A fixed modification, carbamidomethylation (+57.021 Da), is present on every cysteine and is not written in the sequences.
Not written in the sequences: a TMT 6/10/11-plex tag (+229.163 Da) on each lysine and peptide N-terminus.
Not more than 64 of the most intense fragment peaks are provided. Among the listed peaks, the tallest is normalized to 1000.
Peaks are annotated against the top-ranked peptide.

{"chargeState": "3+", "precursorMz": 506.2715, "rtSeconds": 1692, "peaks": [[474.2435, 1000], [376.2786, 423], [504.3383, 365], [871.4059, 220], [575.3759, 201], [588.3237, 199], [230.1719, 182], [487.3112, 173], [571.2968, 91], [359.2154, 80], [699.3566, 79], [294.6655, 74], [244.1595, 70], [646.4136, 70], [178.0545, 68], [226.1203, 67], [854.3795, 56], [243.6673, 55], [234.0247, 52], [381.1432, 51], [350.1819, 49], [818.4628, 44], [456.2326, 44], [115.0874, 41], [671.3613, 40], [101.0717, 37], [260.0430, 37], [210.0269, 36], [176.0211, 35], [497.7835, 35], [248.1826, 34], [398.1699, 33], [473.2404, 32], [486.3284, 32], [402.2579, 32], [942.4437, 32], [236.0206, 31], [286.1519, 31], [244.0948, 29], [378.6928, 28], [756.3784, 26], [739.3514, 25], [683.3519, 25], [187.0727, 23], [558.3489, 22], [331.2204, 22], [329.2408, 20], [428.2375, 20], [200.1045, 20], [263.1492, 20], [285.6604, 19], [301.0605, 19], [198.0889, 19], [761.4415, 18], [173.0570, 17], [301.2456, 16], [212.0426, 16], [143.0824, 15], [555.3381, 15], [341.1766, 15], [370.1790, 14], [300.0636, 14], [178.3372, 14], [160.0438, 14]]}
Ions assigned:
376.2786: y1
504.3383: y2
575.3759: y3
646.4136: y4
761.4415: y5
818.4628: y6
359.2154: b1
474.2435: b2
571.2968: b3
699.3566: b4
756.3784: b5
871.4059: b6
942.4437: b7
486.3284: y2-H2O
487.3112: y2-NH3
244.1595: y2-NH3^2+
558.3489: y3-NH3
456.2326: b2-H2O
739.3514: b5-NH3
854.3795: b6-NH3
331.2204: a1
671.3613: a4
115.0874: AA-CO internal
143.0824: AA internal
173.0570: GD internal
187.0727: DA internal
200.1045: AQ internal
226.1203: PQ internal
244.0948: GDA internal
398.1699: DPQG internal
101.0717: imm. Q
230.1719: cleaved tag
Plausible peptides:
- EDPQGDAAQK | near certain, 99%
Calculated mass: 1515.7935 Da | Explained intensity: 76% | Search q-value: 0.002 | Protein's organism: Homo sapiens | Precursor neutral mass: 1515.793 Da | Cleavage: one end was not made by the enzyme

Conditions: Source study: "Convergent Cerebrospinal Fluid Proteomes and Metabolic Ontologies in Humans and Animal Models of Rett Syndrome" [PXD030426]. Organisms in this study: Homo sapiens and Rattus norvegicus. The digestion used trypsin. Spectra were acquired by HCD fragmentation; the instrument was Orbitrap Fusion Lumos.